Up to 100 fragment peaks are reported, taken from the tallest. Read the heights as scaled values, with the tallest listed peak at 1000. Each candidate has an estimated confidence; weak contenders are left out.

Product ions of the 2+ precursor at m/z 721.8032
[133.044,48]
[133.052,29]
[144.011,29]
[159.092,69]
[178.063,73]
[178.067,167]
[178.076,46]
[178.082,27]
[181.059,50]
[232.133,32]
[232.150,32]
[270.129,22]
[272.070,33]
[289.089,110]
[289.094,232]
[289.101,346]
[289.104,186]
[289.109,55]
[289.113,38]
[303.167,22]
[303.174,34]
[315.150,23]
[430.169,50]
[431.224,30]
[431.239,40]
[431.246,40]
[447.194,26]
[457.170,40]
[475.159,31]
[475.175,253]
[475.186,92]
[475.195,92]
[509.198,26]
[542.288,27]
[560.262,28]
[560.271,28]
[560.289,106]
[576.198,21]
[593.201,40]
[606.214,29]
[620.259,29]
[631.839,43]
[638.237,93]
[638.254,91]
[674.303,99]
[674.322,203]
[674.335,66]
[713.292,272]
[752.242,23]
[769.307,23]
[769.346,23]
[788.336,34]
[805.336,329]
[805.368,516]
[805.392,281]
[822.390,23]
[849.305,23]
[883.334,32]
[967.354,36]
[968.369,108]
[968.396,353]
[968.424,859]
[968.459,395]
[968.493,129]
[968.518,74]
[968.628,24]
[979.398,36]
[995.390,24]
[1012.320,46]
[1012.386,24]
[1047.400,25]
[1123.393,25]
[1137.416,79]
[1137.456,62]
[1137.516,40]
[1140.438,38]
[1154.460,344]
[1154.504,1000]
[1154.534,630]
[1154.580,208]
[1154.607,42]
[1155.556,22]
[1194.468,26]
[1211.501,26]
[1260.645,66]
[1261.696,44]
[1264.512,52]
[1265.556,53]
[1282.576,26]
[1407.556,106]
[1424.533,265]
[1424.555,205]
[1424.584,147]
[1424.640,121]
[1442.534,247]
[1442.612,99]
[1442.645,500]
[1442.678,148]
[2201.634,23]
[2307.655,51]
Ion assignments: 303.174 y3 +AGR | 431.239 y4 +Q | 560.271 y5 +E | 674.322 y6 +N | 805.368 y7 +M | 968.424 y8 +Y | 1154.504 y9 +W | 1282.576 y10 +Q | 289.094 b2 +C[Carbamidomethyl]Q | 475.175 b3 +W | 638.237 b4 +Y | 883.334 b6 +MN | 1140.438 b8 +EQ | 788.336 y7-NH3 | 1137.456 y9-NH3 | 1265.556 y10-NH3 | 272.070 b2-NH3 | 457.170 b3-H2O | 752.242 b5-NH3 | 1123.393 b8-NH3 | 133.044 a1 | 713.292 precursor-NH3^2 | 159.092 imm. W
Suggested sequence: C[Carbamidomethyl]QWYMNEQAGR 99%
Theoretical neutral mass: 1441.5867 Da
Explained intensity: 34%
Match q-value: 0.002
Observed mass: 1441.592 Da
Order not shown by the fragments: A9-R11

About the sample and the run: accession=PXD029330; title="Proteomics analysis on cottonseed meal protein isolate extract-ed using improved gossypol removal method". The specimen is from Gossypium hirsutum. Conditions of this sample: material: cottonseed meal protein isolate; treatment: gossypol removal (phosphoric acid in ethanol). Enzymatic digestion was performed using trypsin. The spectra were recorded on TripleTOF 6600.